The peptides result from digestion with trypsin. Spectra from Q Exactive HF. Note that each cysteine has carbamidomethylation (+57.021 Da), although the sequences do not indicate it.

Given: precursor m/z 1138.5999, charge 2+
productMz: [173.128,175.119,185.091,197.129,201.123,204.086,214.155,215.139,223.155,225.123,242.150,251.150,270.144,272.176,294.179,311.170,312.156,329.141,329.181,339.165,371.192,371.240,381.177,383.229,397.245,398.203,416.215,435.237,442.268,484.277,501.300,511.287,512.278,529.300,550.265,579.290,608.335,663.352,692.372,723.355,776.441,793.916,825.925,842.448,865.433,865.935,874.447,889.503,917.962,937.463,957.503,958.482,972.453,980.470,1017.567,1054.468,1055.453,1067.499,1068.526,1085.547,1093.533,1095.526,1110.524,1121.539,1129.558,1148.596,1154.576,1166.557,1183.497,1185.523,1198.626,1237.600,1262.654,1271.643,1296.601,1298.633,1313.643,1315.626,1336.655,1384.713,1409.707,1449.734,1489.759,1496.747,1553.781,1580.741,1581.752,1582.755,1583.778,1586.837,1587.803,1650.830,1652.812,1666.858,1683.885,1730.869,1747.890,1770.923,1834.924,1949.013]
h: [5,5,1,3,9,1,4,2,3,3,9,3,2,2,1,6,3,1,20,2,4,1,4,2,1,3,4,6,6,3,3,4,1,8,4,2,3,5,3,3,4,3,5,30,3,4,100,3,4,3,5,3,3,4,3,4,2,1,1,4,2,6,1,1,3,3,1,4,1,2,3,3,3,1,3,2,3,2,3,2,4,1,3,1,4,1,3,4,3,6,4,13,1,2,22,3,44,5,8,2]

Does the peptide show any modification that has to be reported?
Yes, this peptide carries oxidation on M18.

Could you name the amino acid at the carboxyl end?
Arginine, i.e. R.

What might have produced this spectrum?
SLQLSPPGSFNMQIILDM[Oxidation]LR
Confidence in the match: fairly high, 90%

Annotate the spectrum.
a2 (173.128), y1 (175.119), SP internal (185.091), b2 (201.123), LQ-CO internal (214.155), LQ internal (242.150), b3-H2O (311.170), b3-NH3 (312.156), b3 (329.181), SPPG internal (339.165), y3-CH4SO (371.240), y3 (435.237), b4 (442.268), a5 (501.300), b5-H2O (511.287), b5-NH3 (512.278), b5 (529.300), y4 (550.265), b6-H2O (608.335), y5 (663.352), y6 (776.441), y14-CH4SO++ (793.916), y14++ (825.925), y15-CH4SO++ (842.448), y15-H2O++ (865.433), y15-NH3++ (865.935), y15++ (874.447), y7 (889.503), y16++ (917.962), y8 (1017.567), y9 (1148.596), y10 (1262.654), y11 (1409.707), y12 (1496.747), y13 (1553.781), y14-CH4SO (1586.837), y14 (1650.830), y15-CH4SO (1683.885), y15-NH3 (1730.869), y15 (1747.890), y16-CH4SO (1770.923), y16 (1834.924)

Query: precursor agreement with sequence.
With a calculated m/z of 1138.5925, the error comes to +6.5 ppm.